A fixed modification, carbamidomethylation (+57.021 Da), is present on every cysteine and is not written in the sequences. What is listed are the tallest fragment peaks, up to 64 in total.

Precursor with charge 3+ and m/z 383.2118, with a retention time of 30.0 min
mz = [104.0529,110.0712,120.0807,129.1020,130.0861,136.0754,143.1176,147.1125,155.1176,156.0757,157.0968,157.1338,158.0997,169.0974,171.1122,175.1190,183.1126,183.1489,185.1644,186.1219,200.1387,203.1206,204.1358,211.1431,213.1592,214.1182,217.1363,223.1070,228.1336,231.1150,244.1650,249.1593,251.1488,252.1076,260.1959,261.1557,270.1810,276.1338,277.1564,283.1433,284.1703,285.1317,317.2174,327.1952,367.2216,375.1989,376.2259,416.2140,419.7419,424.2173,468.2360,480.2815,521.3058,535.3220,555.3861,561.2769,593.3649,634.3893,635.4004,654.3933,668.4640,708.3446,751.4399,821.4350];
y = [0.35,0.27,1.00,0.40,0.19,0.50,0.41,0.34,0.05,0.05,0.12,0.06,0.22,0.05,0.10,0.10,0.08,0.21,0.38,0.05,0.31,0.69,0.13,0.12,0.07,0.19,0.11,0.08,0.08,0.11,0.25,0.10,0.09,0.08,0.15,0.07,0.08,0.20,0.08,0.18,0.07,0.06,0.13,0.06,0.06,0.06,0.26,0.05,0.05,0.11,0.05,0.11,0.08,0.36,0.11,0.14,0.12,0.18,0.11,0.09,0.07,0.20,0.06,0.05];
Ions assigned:
110.0712  immonium H
120.0807  immonium F
129.1020  y1-H2O
130.0861  y1-NH3
136.0754  immonium Y
147.1125  y1
185.1644  a2
213.1592  b2
375.1989  NLF internal
424.2173  y3
468.2360  y7++
561.2769  y4
708.3446  y5
821.4350  y6
Hits:
1. LVNLFHNYK, 0.99
Chemical formula: C55H82N14O13
Calculated mass: 1146.6186 Da
Precursor error: -4.4 ppm
Matched intensity: 35%
Backbone bonds with an ion: 6 of 8
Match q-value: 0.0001
Observed mass: 1146.614 Da
Stretches of unproven order: L1-V2, N7-Y8

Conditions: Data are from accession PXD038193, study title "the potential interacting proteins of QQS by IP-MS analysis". Sample: Arabidopsis thaliana. Experimental condition: material: anthers; time: flower stage 12-15; genotype: QQS overexpression (35S:QQS-Flag); extract: anti-FLAG immunoprecipitation. Protease for the digest: trypsin. Fragmentation: HCD; instrument: LTQ.